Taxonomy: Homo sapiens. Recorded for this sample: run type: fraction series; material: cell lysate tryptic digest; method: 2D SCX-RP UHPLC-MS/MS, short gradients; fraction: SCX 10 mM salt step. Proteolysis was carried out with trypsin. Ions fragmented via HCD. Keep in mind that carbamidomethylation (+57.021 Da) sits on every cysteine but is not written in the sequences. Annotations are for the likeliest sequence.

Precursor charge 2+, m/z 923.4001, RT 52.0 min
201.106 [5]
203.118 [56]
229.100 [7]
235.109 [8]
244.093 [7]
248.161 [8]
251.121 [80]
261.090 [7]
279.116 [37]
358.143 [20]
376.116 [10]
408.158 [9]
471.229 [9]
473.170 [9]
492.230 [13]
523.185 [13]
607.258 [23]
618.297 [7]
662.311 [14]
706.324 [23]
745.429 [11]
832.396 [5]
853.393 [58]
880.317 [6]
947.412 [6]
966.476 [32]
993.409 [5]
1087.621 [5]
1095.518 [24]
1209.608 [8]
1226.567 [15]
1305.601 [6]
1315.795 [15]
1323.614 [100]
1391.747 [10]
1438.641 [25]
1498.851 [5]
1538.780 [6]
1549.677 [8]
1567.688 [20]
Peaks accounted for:
ion	m/z
y2+ +TK	248.161
y4+ +DE	492.230
y5+ +D	607.258
y6+ +V	706.324
y7+ +F	853.393
y8+ +I	966.476
y9+ +E	1095.518
y10+ +M	1226.567
y11+ +P	1323.614
y11++	662.311
y12+ +D	1438.641
y13+ +Q(deam)	1567.688
b2+ +FM	279.116
b3+ +Q(deam)	408.158
b4+ +D	523.185
b7+ +PME	880.317
b8+ +I	993.409
y11-H2O+	1305.601
y13-H2O+	1549.677
a2+	251.121
internal PM-CO	201.106
internal PM	229.100
internal MQ(deam)	261.090
internal PME	358.143
internal MQ(deam)D	376.116
internal PMEI	471.229
internal MQ(deam)DP	473.170
internal PMEIF	618.297
Best match: FMQ(deam)DPMEIFVDDETK, 0.99
Modifications: deamidation on Q3; Elemental formula: C81H120N16O29S2; Theoretical neutral mass: 1844.7849 Da; Error: +0.4 ppm; Intensity explained: 81%